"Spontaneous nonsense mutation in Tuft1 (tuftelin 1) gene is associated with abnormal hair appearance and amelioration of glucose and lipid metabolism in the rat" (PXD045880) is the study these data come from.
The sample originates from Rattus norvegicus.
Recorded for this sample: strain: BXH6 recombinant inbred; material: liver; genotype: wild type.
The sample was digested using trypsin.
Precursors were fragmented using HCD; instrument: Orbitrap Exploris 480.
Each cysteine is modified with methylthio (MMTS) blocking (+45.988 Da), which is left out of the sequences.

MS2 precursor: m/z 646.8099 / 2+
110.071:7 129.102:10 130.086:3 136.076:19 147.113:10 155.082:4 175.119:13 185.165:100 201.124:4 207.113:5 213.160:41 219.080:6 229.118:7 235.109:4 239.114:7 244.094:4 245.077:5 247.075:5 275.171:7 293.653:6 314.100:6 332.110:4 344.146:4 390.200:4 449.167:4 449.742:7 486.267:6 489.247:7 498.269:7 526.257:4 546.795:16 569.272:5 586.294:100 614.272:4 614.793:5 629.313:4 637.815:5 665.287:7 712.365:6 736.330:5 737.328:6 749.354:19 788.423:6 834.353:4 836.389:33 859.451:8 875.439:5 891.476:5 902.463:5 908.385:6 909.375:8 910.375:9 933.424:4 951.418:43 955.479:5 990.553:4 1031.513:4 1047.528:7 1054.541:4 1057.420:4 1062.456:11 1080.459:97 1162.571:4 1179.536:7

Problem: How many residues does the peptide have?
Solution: The peptide has 11 residues.

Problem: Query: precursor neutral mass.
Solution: 1291.605 Da, which is the difference m/z − 1.00728 multiplied by 2.

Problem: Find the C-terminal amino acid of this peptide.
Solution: Arginine, written R.

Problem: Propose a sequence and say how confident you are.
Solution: LVEDSYPGQER
How sure: 0.99
Other possibilities: nothing close

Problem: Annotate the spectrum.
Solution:
Imm-Y: 136.076
int(PG): 155.082
y1: 175.119
a2: 185.165
int(VE-28): 201.124
b2: 213.160
int(VE): 229.118
int(ED): 245.077
y5(2+): 293.653
int(EDS-18): 314.100
int(EDS): 332.110
int(VED): 344.146
y4: 489.247
y5-17: 569.272
y5: 586.294
y6: 749.354
y7: 836.389
y8: 951.418
y9-18: 1062.456
y9: 1080.459
y10: 1179.536

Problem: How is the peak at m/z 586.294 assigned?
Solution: m/z 586.294 is due to y5, that is, the last 5 residues (PGQER), charge 1+.